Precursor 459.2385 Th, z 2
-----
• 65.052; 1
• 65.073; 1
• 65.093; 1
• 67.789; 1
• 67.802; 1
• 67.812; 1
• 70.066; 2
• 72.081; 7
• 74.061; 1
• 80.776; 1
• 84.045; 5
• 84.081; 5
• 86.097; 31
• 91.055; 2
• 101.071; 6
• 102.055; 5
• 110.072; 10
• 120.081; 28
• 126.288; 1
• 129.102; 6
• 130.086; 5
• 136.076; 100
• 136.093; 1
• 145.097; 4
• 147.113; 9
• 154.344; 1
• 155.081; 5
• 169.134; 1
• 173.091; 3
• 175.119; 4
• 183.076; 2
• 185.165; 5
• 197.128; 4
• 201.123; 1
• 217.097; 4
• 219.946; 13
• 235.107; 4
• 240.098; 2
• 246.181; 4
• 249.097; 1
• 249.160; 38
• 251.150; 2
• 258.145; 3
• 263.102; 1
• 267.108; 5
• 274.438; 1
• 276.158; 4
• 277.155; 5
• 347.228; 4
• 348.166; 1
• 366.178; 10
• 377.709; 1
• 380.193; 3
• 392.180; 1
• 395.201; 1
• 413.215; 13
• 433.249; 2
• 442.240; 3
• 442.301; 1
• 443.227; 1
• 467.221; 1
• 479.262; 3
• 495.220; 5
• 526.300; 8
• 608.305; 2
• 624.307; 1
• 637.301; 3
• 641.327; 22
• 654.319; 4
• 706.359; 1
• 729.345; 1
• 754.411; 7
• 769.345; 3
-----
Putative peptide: YLDIHEK (prob. 0.99)
Modifications: none
Theoretical neutral mass: 916.4654 Da
Error: -3.3 ppm
Bond coverage: 6 of 6
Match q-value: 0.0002
Species: Drosophila melanogaster
Observed mass: 916.462 Da
Assigned peaks: 147.113 [y1]; 276.158 [y2]; 413.215 [y3]; 526.300 [y4]; 641.327 [y5]; 754.411 [y6]; 377.709 [y6(2+)]; 277.155 [b2]; 392.180 [b3]; 129.102 [y1-18]; 130.086 [y1-17]; 258.145 [y2-18]; 395.201 [y3-18]; 249.160 [a2]; 249.097 [int(HE-18)]; 251.150 [int(IH)]; 267.108 [int(HE)]; 366.178 [int(DIH)]; 380.193 [int(IHE)]; 479.262 [int(LDIH)]; 495.220 [int(DIHE)]; 84.045 [imm E-18]; 84.081 [imm K-17]; 86.097 [imm L/I]; 102.055 [imm E]; 110.072 [imm H]; 136.076 [imm Y]

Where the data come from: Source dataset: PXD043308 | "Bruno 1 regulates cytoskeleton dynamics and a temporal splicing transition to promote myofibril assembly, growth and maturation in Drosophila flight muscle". Taxonomy: Drosophila melanogaster. Sample conditions: material: flight muscle. Cleaved with trypsin. Precursors were fragmented using HCD; instrument: Q Exactive HF.